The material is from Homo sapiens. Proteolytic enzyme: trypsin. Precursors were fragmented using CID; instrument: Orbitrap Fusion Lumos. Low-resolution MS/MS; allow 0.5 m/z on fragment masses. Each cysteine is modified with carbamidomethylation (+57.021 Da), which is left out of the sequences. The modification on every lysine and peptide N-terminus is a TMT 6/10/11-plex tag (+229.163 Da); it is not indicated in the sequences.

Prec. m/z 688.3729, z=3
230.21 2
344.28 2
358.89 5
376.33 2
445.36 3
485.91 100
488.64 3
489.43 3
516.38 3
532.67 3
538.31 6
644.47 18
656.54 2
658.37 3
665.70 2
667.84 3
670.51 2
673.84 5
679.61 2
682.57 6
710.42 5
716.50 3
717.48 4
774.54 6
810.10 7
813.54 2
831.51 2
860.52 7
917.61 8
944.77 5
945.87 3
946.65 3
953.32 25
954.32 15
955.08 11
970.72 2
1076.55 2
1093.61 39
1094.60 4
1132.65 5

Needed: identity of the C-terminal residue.
Lysine (K).

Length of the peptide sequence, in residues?
Its length is 16 residues.

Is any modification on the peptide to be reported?
The answer is no.

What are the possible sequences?
* NTAGGSNFDGLRPNGK	high

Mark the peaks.
b1 at 344.28; y1 at 376.33; b2 at 445.36; y7++ at 485.91; b3 at 516.38; y4 at 644.47; prec-H2O+++ at 682.57; b12++ at 710.42; y13++ at 774.54; y14++ at 810.10; b7-H2O at 813.54; b7 at 831.51; y15++ at 860.52; y7 at 970.72; b9 at 1093.61; b9 iso1 at 1094.60; b10-H2O at 1132.65

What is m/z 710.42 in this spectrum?
Ion b12++ is the peak at m/z 710.42: the first 12 residues (NTAGGSNFDGLR), charge 2+.

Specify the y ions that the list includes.
y1, y4, y7, y13, y14 and y15.

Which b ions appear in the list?
b1, b2, b3, b7, b9 and b12.

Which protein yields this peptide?
Type II inositol 1,4,5-trisphosphate 5-phosphatase (INPP5B, P32019), residues 255 to 270.